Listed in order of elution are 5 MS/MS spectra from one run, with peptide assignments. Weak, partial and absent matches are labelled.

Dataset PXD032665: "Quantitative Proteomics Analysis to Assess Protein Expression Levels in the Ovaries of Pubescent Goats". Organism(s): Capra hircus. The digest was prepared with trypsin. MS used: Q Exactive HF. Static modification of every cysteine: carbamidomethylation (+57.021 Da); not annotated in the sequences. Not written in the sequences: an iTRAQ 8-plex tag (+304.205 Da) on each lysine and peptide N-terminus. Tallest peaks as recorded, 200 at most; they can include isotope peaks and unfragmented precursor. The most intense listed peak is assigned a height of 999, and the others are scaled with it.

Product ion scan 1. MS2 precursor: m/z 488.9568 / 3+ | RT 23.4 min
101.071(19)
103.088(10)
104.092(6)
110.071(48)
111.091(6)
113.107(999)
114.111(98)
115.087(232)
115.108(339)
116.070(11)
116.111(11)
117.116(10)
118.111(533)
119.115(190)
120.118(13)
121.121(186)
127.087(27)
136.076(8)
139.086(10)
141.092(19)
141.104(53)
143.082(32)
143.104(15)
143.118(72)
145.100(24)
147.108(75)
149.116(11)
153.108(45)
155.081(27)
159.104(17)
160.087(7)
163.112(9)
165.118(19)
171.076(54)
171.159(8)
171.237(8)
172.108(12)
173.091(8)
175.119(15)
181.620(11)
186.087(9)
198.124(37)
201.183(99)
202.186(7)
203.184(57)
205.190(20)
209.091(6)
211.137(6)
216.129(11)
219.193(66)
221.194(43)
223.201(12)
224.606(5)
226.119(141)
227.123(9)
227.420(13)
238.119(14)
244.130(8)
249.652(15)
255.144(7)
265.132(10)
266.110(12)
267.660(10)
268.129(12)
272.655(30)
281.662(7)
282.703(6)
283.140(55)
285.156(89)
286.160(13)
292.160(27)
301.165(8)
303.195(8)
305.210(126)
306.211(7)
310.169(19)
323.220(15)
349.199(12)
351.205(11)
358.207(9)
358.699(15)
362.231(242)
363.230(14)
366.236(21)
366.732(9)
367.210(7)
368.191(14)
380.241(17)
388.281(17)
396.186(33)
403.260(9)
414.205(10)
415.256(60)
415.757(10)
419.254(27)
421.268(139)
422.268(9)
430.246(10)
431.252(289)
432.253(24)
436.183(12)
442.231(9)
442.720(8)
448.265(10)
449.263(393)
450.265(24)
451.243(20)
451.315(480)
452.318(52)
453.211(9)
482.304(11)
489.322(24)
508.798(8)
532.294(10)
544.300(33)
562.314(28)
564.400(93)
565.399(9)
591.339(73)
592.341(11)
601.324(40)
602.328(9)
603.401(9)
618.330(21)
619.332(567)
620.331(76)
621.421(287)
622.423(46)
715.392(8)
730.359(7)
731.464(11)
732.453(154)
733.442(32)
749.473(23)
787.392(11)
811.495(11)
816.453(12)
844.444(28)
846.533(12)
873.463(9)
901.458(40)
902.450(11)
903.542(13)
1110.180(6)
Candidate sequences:
  YTFQGLK - low, 50%
Matched peaks: imm Q at 101.071; reporter ion at 113.107; reporter ion at 114.111; reporter ion at 115.108; reporter ion at 116.111; reporter ion at 117.116; reporter ion at 118.111; reporter ion at 119.115; reporter ion at 120.118; reporter ion at 121.121; imm Y at 136.076; y2(2+) at 282.703; whole tag at 305.210; whole tag M+1 at 306.211; y4-NH3(2+) at 366.732; y1 at 451.315; y1 M+1 at 452.318; y2 at 564.400; y2 M+1 at 565.399; y3 at 621.421; y3 M+1 at 622.423; y4-H2O at 731.464; y4-NH3 at 732.453; y4 at 749.473; a4 at 816.453; b4 at 844.444; b5 at 901.458

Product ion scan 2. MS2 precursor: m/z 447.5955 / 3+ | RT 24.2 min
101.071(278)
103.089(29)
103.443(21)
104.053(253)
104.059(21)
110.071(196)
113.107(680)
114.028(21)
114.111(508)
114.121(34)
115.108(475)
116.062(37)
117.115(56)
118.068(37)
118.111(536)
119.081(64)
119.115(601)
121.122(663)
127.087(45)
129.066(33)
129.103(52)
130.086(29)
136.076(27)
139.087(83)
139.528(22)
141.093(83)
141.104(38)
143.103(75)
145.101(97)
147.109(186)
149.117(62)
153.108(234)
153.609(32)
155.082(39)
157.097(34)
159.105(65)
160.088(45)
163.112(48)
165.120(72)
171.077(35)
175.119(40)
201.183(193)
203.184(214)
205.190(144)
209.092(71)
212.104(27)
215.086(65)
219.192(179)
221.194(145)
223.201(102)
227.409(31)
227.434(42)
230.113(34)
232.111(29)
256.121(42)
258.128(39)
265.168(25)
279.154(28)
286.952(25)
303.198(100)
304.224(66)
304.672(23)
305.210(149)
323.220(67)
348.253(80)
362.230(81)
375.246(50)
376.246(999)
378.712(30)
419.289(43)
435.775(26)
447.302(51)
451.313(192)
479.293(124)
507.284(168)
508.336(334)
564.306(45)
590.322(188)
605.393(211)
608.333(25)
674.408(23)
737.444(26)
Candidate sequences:
  AMTQPGK - medium, 80%
Matched peaks: imm Q at 101.071; imm M at 104.053; reporter ion at 113.107; reporter ion at 114.111; reporter ion at 114.121; reporter ion at 115.108; reporter ion at 117.115; reporter ion at 118.111; reporter ion at 119.115; reporter ion at 121.122; y3(2+) at 303.198; whole tag at 305.210; a1 at 348.253; b1 at 376.246; y1 at 451.313; a2 at 479.293; b2 at 507.284; y2 at 508.336; b3-H2O at 590.322; y3 at 605.393; b3 at 608.333

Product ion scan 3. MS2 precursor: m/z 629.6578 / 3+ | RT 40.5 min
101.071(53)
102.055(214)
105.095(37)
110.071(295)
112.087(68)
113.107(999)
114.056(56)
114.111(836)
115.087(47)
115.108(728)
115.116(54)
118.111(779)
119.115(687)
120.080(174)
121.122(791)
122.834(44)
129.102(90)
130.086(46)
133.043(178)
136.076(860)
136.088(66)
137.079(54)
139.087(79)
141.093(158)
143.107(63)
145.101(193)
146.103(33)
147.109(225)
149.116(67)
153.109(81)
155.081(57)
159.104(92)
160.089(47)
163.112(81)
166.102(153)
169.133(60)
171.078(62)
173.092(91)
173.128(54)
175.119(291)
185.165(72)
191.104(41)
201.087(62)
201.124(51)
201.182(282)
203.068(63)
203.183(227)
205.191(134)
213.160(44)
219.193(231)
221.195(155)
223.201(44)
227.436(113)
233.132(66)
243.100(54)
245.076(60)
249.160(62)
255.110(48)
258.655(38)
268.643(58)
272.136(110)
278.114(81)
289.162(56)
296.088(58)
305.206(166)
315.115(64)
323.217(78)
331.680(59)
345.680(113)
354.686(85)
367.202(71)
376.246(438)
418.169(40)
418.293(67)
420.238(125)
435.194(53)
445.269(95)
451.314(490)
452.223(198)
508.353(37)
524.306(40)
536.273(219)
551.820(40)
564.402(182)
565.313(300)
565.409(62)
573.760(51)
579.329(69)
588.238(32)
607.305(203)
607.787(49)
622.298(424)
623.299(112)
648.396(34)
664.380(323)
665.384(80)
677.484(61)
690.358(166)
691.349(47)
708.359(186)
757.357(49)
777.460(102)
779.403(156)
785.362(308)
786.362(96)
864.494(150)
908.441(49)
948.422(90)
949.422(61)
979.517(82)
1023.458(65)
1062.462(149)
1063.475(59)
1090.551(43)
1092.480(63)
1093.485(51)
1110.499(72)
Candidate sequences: unidentified
Seems to contain ions of: DSDYYNM[Oxidation]LLK, charge 3, m/z 629.33; its peaks: y2 at 564.402; b3 at 622.298; y3 at 677.484; b4 at 785.362; b5 at 948.422; b6 at 1062.462

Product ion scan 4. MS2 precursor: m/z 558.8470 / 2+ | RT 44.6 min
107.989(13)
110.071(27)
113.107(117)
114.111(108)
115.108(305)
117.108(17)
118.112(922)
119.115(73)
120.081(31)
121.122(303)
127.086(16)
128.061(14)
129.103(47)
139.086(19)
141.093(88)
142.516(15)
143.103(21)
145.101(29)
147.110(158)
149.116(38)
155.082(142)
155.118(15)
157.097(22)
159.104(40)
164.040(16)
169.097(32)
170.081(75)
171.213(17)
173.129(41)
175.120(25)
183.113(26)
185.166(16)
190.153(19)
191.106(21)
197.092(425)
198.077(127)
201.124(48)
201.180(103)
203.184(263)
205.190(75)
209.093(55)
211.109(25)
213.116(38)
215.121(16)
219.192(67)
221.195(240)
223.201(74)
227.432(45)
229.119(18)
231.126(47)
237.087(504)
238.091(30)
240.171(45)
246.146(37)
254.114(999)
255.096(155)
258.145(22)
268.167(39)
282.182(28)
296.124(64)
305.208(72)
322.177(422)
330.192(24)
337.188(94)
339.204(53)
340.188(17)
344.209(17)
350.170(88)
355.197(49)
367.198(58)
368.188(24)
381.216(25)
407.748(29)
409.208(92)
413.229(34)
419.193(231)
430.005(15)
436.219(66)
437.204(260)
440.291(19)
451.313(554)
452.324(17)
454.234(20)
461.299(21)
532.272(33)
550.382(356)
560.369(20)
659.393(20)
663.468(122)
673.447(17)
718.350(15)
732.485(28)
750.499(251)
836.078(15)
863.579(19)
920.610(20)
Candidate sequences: unassigned

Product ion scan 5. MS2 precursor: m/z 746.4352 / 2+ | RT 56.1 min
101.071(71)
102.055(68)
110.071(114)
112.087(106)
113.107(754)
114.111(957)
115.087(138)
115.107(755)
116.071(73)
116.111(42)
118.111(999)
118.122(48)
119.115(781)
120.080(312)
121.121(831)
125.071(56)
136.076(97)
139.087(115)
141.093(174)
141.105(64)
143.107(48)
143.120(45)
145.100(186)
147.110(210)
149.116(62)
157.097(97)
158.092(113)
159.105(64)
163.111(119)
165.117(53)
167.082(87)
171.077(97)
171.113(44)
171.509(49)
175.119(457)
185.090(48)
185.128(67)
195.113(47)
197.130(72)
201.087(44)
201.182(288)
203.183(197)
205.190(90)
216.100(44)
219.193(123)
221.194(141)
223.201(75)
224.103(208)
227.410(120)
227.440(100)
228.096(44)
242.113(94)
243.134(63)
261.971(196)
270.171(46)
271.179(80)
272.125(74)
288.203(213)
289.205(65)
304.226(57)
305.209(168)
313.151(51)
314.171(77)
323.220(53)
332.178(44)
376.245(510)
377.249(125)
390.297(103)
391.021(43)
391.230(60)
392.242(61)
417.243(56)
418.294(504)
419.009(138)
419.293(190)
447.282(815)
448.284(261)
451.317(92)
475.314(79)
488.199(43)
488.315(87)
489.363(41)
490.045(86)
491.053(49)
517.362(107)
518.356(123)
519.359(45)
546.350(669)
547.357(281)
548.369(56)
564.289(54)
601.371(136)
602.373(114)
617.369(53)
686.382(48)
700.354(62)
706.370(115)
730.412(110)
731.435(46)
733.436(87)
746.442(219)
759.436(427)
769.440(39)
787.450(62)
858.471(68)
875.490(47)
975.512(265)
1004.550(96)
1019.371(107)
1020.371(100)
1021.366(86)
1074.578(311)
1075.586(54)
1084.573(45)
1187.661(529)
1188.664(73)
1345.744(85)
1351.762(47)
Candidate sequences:
  LVTDAAEILSR - medium, 70%
Matched peaks: imm E at 102.055; imm R-NH3 at 112.087; reporter ion at 113.107; reporter ion at 114.111; reporter ion at 115.107; reporter ion at 116.111; reporter ion at 118.111; reporter ion at 118.122; reporter ion at 119.115; reporter ion at 121.121; y1-NH3 at 158.092; y1 at 175.119; internal AAE at 272.125; whole tag at 305.209; internal AEI at 314.171; a1 at 390.297; b1 at 418.294; b1 M+1 at 419.293; y4 at 488.315; a2 at 489.363; b2 at 517.362; y5 at 617.369; b4 at 733.436; y7 at 759.436; y9 at 975.512; b7 at 1004.550; y10 at 1074.578; y10 M+1 at 1075.586